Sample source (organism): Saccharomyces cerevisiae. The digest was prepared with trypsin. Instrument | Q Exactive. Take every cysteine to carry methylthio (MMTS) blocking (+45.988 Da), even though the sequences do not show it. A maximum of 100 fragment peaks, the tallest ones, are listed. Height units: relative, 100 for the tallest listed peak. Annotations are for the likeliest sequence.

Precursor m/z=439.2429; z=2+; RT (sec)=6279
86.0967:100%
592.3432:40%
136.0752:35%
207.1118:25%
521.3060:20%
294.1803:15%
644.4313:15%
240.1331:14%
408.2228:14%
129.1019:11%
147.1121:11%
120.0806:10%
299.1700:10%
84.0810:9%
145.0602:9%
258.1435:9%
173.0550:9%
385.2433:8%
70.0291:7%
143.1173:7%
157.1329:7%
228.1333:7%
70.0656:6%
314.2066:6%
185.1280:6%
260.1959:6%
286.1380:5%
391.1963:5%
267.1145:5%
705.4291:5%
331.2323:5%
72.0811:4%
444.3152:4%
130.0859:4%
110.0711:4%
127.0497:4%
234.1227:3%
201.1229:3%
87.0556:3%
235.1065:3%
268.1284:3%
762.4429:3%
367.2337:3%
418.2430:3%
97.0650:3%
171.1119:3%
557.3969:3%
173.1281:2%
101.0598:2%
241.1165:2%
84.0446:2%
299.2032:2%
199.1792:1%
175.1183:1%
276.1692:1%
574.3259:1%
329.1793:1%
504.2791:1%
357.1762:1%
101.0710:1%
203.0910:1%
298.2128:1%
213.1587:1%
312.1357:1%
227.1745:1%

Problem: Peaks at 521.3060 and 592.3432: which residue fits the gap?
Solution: A difference of 71.0372 is observed; it matches alanine (A), residue mass 71.0371.

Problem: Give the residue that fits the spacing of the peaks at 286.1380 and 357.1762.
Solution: The residue matching the gap of 71.0382 is alanine (A), residue mass 71.0371.

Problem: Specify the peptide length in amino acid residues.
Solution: 8 amino acid residues.

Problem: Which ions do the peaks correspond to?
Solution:
- y1 +K, 147.1121
- y2 +F, 294.1803
- y3 +N, 408.2228
- y4 +L, 521.3060
- y5 +A, 592.3432
- y6 +L, 705.4291
- y7 +G, 762.4429
- b2 +N(deam)G, 173.0550
- b3 +L, 286.1380
- b4 +A, 357.1762
- y1-H2O, 129.1019
- y1-NH3, 130.0859
- y2-H2O, 276.1692
- y3-NH3, 391.1963
- y4-NH3, 504.2791
- b3-H2O, 268.1284
- a2, 145.0602
- a3, 258.1435
- a4, 329.1793
- int(GL-CO), 143.1173
- int(LA-CO), 157.1329
- int(GL), 171.1119
- int(LA), 185.1280
- int(LN), 228.1333
- int(LAL), 298.2128
- int(ALN), 299.1700
- K-NH3 immonium, 84.0810
- L/I immonium, 86.0967
- N immonium, 87.0556
- F immonium, 120.0806

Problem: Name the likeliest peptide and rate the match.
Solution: N(deam)GLALNFK
P(correct): 99%

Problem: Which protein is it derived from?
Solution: SRP-independent targeting protein 1 (SND1, Q04007), residues 730 to 737.

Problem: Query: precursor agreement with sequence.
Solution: Referenced to the computed m/z of 439.2425, the error is +0.8 ppm.

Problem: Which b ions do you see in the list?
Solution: b2, b3 and b4.

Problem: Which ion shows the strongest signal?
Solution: The ion at m/z 86.0967 is L/I immonium, corresponding to the immonium ion of leucine or isoleucine.